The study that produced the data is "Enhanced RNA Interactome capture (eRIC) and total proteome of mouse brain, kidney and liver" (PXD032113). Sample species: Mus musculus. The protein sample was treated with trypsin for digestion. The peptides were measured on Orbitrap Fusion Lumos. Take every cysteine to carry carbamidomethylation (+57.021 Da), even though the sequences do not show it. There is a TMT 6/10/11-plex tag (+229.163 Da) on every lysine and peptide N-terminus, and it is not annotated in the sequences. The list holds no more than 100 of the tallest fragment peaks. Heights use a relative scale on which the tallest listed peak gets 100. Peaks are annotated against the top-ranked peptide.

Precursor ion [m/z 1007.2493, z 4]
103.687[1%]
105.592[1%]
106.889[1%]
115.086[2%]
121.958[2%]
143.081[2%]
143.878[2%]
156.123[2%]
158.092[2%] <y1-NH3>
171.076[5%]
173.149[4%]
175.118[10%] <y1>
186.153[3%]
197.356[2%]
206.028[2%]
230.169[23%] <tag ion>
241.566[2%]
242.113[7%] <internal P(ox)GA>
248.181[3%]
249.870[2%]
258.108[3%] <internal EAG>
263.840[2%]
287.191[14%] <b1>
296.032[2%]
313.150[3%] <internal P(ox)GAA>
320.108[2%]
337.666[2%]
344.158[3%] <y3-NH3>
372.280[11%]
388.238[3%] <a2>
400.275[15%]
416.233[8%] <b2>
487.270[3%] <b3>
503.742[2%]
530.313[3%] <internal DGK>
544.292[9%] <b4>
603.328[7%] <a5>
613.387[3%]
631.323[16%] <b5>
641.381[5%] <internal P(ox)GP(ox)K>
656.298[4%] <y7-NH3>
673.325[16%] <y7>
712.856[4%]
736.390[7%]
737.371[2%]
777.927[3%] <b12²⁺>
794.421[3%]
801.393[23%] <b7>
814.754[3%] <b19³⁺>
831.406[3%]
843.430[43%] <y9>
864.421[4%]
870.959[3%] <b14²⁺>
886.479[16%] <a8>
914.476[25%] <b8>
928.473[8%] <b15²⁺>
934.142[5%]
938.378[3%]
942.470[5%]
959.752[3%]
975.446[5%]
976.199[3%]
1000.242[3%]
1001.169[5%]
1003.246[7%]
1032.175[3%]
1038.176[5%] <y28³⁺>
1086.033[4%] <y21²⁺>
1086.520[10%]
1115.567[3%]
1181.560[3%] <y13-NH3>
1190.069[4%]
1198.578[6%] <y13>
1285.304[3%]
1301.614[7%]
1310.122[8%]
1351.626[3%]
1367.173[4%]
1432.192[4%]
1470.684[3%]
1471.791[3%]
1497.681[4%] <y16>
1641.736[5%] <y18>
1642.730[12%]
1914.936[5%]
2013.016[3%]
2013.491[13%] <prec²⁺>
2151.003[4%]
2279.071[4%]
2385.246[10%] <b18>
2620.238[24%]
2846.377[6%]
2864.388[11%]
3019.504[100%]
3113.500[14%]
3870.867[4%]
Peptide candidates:
- GEAGSP(ox)GIP(ox)GP(ox)KGEDGKDGSP(ox)GEP(ox)GANGLP(ox)GAAGER [40%]
- another sequence or form [60%]
Observed mass: 4024.968 Da